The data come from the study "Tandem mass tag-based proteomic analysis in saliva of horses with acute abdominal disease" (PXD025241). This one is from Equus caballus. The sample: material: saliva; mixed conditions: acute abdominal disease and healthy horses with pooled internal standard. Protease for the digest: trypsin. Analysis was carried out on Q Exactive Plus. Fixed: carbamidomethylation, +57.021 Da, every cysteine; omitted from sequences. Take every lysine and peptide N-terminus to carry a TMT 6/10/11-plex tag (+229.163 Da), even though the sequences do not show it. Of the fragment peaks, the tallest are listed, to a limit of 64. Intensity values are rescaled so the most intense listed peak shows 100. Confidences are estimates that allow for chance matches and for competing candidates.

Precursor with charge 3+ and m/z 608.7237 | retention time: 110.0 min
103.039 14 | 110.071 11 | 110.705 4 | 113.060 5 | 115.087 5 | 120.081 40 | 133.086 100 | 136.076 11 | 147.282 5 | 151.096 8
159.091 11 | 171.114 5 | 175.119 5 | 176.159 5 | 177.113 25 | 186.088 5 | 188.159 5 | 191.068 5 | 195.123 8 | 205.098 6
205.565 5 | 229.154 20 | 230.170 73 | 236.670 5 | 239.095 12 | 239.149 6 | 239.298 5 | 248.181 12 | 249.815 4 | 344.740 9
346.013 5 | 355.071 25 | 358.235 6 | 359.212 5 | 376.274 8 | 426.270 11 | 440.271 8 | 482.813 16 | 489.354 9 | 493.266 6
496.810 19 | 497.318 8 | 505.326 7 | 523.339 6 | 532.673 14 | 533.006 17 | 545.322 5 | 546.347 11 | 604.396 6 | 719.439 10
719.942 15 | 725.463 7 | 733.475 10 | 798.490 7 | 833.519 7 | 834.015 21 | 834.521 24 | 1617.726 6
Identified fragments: 229.154 y2 | 733.475 y4 | 359.212 b1 | 440.271 b3^2 | 496.810 b4^2 | 546.347 b5^2 | 120.081 imm(F) | 136.076 imm(Y) | 230.170 tag ion
Ranking:
* EKYLVFKPL 55%